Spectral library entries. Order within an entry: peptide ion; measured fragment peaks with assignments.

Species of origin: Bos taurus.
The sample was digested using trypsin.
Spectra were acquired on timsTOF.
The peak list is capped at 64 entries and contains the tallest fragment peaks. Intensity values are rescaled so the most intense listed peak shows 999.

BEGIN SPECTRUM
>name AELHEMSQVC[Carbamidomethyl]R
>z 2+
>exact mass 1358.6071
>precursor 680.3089
# Peak m/z	int	ion
1359.607	999	p
909.388	297	y7
1046.444	179	y8
780.343	162	y6
1159.524	143	y9
1358.691	113
649.307	109	y5
671.298	59	p-H2O 2+
711.309	46	b6
451.224	38	b4
552.269	37
1025.465	33	b9
593.306	31
909.347	28
645.294	22	y10 2+ isotope
671.791	19	p-NH3 2+
1116.541	19
1048.442	16
892.357	16	y7-NH3
635.300	15
580.788	15
562.268	15	y4
593.291	14
644.793	14	y10 2+
1029.434	13
712.372	12
664.790	12
799.352	12
1000.459	11
557.233	11
632.291	11
831.405	11
267.144	10
673.793	10
662.290	10
233.140	10
END SPECTRUM
Probability correct: 0.99

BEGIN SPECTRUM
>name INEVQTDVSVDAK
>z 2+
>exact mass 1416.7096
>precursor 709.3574
# Peak m/z	int	ion
962.470	999	y9
834.415	642	y8
357.176	565	b3
519.272	409	y5
945.446	322	y9-NH3
1417.708	281	p
456.239	260	b4
618.340	243	y6
439.216	215	b4-NH3
733.371	199	y7
1062.547	188
1401.663	140
584.303	132	b5
228.133	129	b2
1190.581	125	y11
1061.546	124	y10
635.309	116
343.148	101
711.365	80
688.831	80
411.219	77
782.357	77	b7-H2O
513.227	76
700.297	72
684.836	70
385.170	62
817.380	61	y8-NH3
428.254	59
228.116	57
477.728	57
800.381	55	b7
799.357	52
1172.595	52	y11-H2O
444.206	51	int. VQTD
357.205	51
343.165	51
971.392	51
597.320	49
679.827	48
424.145	47
818.407	46
751.346	46
944.453	44	y9-H2O
571.274	43
329.178	43	a3
669.321	43
830.414	43
522.257	42
345.143	40
473.263	40
495.222	40
615.281	40
679.328	40
841.402	39
445.219	38
394.217	38
412.228	38
512.267	38
746.331	38
426.231	37
483.180	37
453.204	37
454.187	36
854.407	36
END SPECTRUM
Probability correct: 0.99